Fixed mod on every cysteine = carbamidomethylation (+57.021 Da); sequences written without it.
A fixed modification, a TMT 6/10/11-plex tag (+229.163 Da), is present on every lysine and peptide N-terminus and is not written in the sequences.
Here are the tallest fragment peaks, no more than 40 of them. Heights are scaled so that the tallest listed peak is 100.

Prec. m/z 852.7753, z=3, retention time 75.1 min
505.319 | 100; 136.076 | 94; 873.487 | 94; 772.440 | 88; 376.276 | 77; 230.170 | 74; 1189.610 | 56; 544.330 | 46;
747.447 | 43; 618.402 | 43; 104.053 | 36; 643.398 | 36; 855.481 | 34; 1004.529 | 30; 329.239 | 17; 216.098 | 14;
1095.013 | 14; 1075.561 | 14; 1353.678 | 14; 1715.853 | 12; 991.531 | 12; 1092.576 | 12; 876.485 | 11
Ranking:
1. VNTVETMAGGYLTNEEIEK (very high)
Molecular formula: C105[13C]8H184N24[15N]2O38S
Calculated mass: 2555.3195 Da
Intensity explained: 93%
Bonds covered: 13 of 18
Source protein: Alanine--glyoxylate aminotransferase (agxta, Q6DG86)
Location: 121-139
Protein's organism: Danio rerio
Measured neutral mass: 2555.304 Da
Residues the ladder does not order: N2-T3, Y11-N14
What each peak is: y1+ +K = 376.276, y2+ +E = 505.319, y3+ +I = 618.402, y4+ +E = 747.447, y5+ +E = 876.485, b1+ +V = 329.239, b3+ +NT = 544.330, b4+ +V = 643.398, b5+ +E = 772.440, b6+ +T = 873.487, b7+ +M = 1004.529, b8+ +A = 1075.561, b10+ +GG = 1189.610, b6-H2O+ = 855.481, int NT = 216.098, imm. M = 104.053, imm. Y = 136.076, tag ion = 230.170

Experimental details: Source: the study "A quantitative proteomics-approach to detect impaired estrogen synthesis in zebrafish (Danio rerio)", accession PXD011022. The specimen is from Danio rerio. Sample details: material: liver; time: 21 days exposure. The digest was prepared with trypsin. Mass spectrometer used: Q Exactive.